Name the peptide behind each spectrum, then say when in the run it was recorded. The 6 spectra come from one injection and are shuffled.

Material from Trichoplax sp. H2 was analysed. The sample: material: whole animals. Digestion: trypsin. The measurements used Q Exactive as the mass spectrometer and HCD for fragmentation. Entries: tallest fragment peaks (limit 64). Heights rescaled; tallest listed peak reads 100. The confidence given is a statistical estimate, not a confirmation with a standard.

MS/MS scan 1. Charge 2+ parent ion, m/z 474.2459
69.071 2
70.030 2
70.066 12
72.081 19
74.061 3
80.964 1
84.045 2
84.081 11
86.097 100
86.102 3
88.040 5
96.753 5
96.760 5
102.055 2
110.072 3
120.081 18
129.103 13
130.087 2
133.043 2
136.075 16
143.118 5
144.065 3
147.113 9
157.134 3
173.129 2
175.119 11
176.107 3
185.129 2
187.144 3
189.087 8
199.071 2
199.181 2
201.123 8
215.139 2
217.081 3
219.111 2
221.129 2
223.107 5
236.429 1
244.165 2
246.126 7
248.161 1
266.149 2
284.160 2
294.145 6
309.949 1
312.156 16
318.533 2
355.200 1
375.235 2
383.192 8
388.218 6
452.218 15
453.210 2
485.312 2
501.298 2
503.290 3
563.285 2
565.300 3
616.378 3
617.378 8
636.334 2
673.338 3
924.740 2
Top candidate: [Gln->pyro-Glu]-QSLALGM[Oxidation]TK, firm, 99%
Fragment matches:
  147.11 y(1) +K
  248.16 y(2) +T
  452.22 y(4) +GM[Oxidation]
  565.30 y(5) +L
  636.33 y(6) +A
  199.07 b(2) +[Gln->pyro-Glu]-QS
  312.16 b(3) +L
  383.19 b(4) +A
  129.10 y(1)-H2O
  130.09 y(1)-NH3
  388.22 y(4)-CH4SO
  294.15 b(3)-H2O
  84.05 a(1)
  284.16 a(3)
  355.20 a(4)
  157.13 internal LA-CO
  173.13 internal SL-CO
  185.13 internal LA
  201.12 internal SL
  74.06 immonium T
  84.08 immonium K-NH3
  86.10 immonium L/I
Recorded at 160.4 min

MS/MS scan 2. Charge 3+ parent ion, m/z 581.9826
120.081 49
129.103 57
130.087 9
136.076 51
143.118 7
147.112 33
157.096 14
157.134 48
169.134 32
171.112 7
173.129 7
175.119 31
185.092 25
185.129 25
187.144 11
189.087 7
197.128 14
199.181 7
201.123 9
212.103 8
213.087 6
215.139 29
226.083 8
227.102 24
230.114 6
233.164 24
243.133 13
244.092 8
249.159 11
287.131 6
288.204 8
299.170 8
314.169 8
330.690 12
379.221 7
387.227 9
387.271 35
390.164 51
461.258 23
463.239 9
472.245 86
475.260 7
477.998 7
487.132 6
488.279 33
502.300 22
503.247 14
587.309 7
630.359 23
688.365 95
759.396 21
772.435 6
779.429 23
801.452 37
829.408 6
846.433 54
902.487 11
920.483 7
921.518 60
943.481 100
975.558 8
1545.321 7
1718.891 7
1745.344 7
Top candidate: LGKPEYIPSEQDVLR, firm, 99%
Fragment matches:
  175.12 y(1) +R
  288.20 y(2) +L
  387.27 y(3) +V
  502.30 y(4) +D
  630.36 y(5) +Q
  759.40 y(6) +E
  846.43 y(7) +S
  943.48 y(8) +P
  472.25 y(8)²⁺
  171.11 b(2) +LG
  688.37 b(6)
  801.45 b(7) +I
  829.41 y(7)-NH3
  463.24 y(8)-H2O²⁺
  143.12 a(2)
  157.10 internal PS-CO
  185.09 internal PS
  227.10 internal PE
  244.09 internal QD
  390.16 internal PEY
  503.25 internal PEYI
  136.08 immonium Y
Recorded at 173.3 min

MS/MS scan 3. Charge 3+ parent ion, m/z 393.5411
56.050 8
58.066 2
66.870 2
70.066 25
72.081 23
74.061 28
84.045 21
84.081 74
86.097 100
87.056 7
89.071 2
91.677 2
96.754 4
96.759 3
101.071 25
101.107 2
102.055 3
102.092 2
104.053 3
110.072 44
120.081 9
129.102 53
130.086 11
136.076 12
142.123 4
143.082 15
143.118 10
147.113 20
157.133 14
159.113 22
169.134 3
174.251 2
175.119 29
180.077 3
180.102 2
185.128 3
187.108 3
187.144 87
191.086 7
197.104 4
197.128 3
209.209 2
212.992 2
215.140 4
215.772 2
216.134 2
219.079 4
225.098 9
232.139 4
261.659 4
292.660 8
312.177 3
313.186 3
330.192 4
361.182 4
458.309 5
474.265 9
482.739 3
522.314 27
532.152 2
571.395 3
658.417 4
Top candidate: TLSMSHPLHR, good, 90%
Fragment matches:
  175.12 y(1) +R
  312.18 y(2) +H
  522.31 y(4) +PL
  261.66 y(4)²⁺
  330.19 y(5)²⁺ +H
  482.74 y(8)²⁺ +SMS
  215.14 b(2) +TL
  197.13 b(2)-H2O
  74.06 a(1)
  187.14 a(2)
  191.09 internal SM-CO
  197.10 internal SH-CO
  219.08 internal SM
  225.10 internal SH
  70.07 immonium P
  86.10 immonium L/I
  104.05 immonium M
  110.07 immonium H
Recorded at 55.4 min

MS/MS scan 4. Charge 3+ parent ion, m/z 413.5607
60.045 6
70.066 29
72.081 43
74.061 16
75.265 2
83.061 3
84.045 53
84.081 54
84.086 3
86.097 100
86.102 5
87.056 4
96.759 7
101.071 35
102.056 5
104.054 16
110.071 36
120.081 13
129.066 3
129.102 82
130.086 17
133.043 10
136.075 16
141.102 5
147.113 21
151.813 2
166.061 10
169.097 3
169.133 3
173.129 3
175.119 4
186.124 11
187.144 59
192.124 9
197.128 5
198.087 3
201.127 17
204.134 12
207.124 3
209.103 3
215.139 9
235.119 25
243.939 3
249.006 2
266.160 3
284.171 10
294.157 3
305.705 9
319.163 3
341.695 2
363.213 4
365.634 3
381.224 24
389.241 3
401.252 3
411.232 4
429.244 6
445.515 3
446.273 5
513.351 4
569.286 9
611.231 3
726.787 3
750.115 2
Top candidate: GKGSVQLGMPHK, firm, 99%
Fragment matches:
  147.11 y(1) +K
  74.06 y(1)²⁺
  284.17 y(2) +H
  381.22 y(3) +P
  569.29 y(5) +GM
  186.12 b(2) +GK
  429.24 b(5) +GSV
  129.10 y(1)-H2O
  130.09 y(1)-NH3
  266.16 y(2)-H2O
  363.21 y(3)-H2O
  169.10 b(2)-NH3
  411.23 b(5)-H2O
  401.25 a(5)
  60.05 immonium S
  70.07 immonium P
  72.08 immonium V
  84.05 immonium Q-NH3
  84.08 immonium K-NH3
  86.10 immonium L/I
  101.07 immonium Q
  104.05 immonium M
  110.07 immonium H
Recorded at 51.7 min

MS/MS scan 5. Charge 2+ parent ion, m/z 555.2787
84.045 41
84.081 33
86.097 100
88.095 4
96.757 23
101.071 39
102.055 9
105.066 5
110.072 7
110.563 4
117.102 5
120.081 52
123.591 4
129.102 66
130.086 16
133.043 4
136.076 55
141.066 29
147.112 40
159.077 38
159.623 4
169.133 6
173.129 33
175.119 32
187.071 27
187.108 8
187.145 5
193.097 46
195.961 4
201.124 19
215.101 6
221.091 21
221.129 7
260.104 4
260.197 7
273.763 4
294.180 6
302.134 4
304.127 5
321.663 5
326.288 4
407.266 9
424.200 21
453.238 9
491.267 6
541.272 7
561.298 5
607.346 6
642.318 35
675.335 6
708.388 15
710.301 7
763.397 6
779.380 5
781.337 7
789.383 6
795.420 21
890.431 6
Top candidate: GEQSTEAFLK, firm, 99%
Fragment matches:
  147.11 y(1) +K
  260.20 y(2) +L
  407.27 y(3) +F
  607.35 y(5) +EA
  708.39 y(6) +T
  795.42 y(7) +S
  187.07 b(2) +GE
  129.10 y(1)-H2O
  130.09 y(1)-NH3
  453.24 y(8)-H2O²⁺
  159.08 a(2)
  302.13 internal TEA
  84.05 immonium E-H2O
  84.08 immonium K-NH3
  86.10 immonium L/I
  101.07 immonium Q
  102.06 immonium E
  120.08 immonium F
Recorded at 96.7 min

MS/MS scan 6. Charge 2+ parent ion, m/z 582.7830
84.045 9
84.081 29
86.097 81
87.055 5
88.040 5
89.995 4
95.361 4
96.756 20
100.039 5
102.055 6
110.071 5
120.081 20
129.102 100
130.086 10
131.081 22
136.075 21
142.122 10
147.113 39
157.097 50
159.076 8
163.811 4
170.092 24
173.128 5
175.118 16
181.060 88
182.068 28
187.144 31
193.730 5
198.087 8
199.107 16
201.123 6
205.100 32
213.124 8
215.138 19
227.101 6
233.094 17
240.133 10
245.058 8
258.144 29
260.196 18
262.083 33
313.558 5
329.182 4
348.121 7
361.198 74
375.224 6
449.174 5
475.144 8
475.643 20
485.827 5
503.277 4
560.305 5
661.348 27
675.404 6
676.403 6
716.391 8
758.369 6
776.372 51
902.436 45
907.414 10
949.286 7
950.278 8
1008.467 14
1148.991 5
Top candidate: GVTMDTGGADLK, firm, 99%
Fragment matches:
  147.11 y(1) +K
  260.20 y(2) +L
  375.22 y(3) +D
  503.28 y(5) +GA
  560.31 y(6) +G
  661.35 y(7) +T
  776.37 y(8) +D
  907.41 y(9) +M
  1008.47 y(10) +T
  157.10 b(2) +GV
  258.14 b(3) +T
  130.09 y(1)-NH3
  758.37 y(8)-H2O
  240.13 b(3)-H2O
  129.10 a(2)
  348.12 internal TMD
  84.08 immonium K-NH3
  86.10 immonium L/I
  88.04 immonium D
Recorded at 101.5 min